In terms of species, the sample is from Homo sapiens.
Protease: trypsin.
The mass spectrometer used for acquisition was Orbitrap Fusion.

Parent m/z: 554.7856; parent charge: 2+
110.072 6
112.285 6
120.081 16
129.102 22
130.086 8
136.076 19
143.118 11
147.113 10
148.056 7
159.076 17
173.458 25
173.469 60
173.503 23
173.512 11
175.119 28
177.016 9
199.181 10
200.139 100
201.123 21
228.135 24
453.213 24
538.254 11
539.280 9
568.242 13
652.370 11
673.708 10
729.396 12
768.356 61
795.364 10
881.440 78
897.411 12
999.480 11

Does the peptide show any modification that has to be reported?
No modifications to list.

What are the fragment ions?
136.076 [Y immonium]; 175.119 [y1]; 200.139 [a2]; 201.123 [internal-LS]; 228.135 [b2]; 453.213 [y3]; 568.242 [y4]; 768.356 [y6]; 881.440 [y7]

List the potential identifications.
1. NLLSIDYDR: 99%